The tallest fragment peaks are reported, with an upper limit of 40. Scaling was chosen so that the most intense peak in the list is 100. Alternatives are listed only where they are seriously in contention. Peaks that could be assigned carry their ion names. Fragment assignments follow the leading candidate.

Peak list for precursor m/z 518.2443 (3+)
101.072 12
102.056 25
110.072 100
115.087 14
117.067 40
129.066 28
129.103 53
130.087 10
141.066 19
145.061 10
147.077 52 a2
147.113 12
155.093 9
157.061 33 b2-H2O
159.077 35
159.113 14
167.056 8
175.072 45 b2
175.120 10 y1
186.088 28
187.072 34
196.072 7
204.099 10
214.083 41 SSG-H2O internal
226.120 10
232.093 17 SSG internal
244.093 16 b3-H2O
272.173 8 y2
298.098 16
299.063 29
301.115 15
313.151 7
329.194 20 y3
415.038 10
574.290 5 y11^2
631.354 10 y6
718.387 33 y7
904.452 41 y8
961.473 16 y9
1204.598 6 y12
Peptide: SSSSGSVGE(cam)SSSKGPR [0.60]; alternatively (cam)-SSSSGSVGESSSKGPR [0.25]
These differ only in where the modification sits.
Protein match: Keratin, type I cytoskeletal 10 (KRT10, P13645)
Location: 568-583
Protein's organism: Homo sapiens

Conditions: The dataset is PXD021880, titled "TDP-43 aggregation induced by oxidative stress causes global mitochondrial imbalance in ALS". Sample: Mus musculus. The protease used was trypsin. Spectra were acquired on Q Exactive HF. The peak lists were processed by MaxQuant, which moves fragments of known charge to their 1+ m/z.